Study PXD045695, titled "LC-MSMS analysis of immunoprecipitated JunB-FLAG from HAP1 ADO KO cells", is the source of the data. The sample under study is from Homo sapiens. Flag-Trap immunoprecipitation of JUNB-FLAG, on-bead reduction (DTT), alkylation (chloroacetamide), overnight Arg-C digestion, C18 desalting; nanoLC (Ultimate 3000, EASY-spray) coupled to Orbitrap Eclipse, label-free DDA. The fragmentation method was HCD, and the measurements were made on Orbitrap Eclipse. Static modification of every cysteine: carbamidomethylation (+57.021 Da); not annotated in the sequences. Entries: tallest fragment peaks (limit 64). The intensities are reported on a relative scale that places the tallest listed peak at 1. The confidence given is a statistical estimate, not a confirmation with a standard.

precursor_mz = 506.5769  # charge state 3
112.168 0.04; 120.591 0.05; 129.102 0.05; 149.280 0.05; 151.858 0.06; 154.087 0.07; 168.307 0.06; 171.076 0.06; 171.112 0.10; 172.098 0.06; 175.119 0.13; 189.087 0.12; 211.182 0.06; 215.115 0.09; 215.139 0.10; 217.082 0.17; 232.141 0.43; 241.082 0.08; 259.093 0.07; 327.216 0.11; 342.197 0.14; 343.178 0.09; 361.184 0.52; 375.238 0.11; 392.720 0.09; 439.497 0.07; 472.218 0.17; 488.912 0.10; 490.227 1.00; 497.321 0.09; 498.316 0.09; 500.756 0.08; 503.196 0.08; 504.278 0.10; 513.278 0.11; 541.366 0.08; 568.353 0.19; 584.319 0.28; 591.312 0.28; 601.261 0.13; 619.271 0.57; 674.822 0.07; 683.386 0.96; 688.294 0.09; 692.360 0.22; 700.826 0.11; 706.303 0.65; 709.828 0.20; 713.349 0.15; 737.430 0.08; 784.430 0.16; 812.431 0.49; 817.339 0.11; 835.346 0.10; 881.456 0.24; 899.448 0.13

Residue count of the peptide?
14 residues in total.

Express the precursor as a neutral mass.
Multiplying (m/z − 1.00728) by 3 gives a neutral mass of 1516.709 Da.

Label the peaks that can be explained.
y1 175.119; y2 232.141; y3 361.184; y4 490.227; y5 619.271; y6 706.303; y7 835.346; y13^2 709.828; b2 171.112; b3 327.216; b5 497.321; b6 568.353; b7 683.386; b7^2 342.197; b8 812.431; y2-17 215.115; y3-18 343.178; y4-18 472.218; y5-18 601.261; y6-18 688.294; y7-18 817.339; y13-18^2 700.826; b9-18 881.456; a8 784.430; int(ES-28) 189.087; int(ES) 217.082; int(EE-18) 241.082; int(EE) 259.093

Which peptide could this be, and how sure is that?
#1 VARLGADESEEEGR 99%

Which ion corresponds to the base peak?
That peak, m/z 490.227, is y4: the last 4 residues (EEGR), charge 1+.